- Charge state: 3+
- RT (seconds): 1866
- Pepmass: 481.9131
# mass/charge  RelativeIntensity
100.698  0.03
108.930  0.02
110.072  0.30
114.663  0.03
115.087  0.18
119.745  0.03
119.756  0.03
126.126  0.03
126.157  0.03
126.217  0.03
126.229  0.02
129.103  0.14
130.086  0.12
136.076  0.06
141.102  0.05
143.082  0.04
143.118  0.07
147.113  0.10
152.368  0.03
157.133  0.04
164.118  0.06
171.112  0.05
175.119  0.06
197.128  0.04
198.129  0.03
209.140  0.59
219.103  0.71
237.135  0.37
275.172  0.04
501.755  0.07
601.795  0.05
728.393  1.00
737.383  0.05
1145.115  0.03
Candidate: AAVAEHQTTLM[Oxidation]AGK
ID confidence: probable, 90%
Elemental formula: C60H102N18O21S; Precursor error: -0.9 ppm; Share of listed intensity explained: 24%; Source protein: Long-chain-fatty-acid--CoA ligase heimdall (hll, Q9V3U0); Residues: 345-358; Order not fixed by the main ion series: A4-E5, H6-Q7, T8-M11, A12-G13
Interpreted peaks:
147.113,y1
275.172,y3
737.383,y7
501.755,y9 2+
601.795,y11 2+
143.082,b2
129.103,y1-H2O
130.086,y1-NH3
115.087,a2
110.072,imm H

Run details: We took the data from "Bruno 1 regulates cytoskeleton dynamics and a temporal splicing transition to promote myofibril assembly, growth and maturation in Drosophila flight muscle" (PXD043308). This one is from Drosophila melanogaster. Experimental condition: material: flight muscle. The protease used was trypsin. The fragmentation method was HCD, and the measurements were made on Q Exactive HF.